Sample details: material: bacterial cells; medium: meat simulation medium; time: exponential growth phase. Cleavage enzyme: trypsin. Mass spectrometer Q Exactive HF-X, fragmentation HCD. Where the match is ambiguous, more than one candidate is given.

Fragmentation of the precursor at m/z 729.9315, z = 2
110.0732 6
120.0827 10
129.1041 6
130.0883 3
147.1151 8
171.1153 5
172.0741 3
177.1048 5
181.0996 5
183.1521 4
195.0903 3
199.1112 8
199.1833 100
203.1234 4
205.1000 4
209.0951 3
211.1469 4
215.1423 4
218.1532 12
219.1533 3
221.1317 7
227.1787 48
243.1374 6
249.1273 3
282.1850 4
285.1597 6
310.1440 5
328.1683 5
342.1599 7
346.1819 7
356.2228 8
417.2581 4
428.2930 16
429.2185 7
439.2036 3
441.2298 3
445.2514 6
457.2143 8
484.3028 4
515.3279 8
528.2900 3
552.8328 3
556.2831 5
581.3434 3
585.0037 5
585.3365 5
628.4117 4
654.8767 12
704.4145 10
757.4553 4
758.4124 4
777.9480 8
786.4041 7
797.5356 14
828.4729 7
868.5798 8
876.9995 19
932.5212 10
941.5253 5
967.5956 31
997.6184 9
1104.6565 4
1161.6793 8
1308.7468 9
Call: GFGSLEAPLLISVR
Certainty: tentative
Observed mass: 1457.848 Da
Assigned peaks: 797.54 y7; 120.08 F immonium; 997.62 y9; 177.10 a2; 205.10 b2